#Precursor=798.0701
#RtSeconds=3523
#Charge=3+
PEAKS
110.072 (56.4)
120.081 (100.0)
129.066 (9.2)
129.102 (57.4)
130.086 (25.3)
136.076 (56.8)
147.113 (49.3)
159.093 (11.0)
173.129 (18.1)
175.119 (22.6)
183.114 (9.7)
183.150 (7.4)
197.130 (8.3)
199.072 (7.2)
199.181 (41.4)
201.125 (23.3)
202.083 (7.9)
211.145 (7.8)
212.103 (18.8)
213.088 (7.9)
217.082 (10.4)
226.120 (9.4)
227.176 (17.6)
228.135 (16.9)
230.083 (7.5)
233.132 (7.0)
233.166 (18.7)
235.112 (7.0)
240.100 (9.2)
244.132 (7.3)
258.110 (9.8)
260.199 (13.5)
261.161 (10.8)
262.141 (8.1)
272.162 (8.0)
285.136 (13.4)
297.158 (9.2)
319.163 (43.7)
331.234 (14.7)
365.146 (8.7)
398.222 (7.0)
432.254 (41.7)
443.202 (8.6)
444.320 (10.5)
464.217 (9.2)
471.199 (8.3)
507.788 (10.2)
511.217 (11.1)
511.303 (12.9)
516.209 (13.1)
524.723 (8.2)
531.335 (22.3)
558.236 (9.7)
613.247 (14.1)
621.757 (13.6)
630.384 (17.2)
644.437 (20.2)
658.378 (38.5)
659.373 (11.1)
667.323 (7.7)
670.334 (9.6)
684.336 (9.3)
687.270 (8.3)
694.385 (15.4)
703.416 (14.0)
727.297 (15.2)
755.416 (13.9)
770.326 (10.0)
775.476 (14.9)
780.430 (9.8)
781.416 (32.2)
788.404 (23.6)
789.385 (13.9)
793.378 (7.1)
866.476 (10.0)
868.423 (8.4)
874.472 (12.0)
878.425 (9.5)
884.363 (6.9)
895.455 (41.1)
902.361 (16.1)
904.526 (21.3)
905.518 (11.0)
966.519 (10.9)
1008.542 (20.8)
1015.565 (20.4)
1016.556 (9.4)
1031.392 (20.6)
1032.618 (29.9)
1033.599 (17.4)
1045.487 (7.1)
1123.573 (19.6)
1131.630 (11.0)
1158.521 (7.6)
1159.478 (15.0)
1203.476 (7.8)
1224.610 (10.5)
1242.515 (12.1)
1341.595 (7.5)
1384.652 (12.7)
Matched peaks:
147.113,y1 +K
262.141,y2 +D
319.163,y3 +G
694.385,y6 +YVI
781.416,y7 +S
895.455,y8 +N
1008.542,y9 +L
1123.573,y10 +D
1224.610,y11 +T
670.334,y12++ +D
227.176,b2 +LL
511.303,b4 +FH
658.378,b5 +F
755.416,b6 +P
966.519,b8 +PN
1384.652,b12
129.102,y1-H2O
130.086,y1-NH3
244.132,y2-H2O
878.425,y8-NH3
199.181,a2
630.384,a5
365.146,internal-NSY
398.222,internal-LFH
464.217,internal-NSYV
511.217,internal-PPNSD
110.072,imm H
120.081,imm F
136.076,imm Y
First choice: LLFHFPPNSDTDLNSYVIGDK
Confidence: probable, 90%
Other candidates: none close
PTMs: none
Theoretical neutral mass: 2391.1747 Da
Intensity explained: 46%
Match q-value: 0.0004
Observed mass: 2391.188 Da
Order taken from the database: F3-H4, P7-N8, Y16-I18

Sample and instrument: Protease: trypsin. The peptide ions were fragmented by HCD.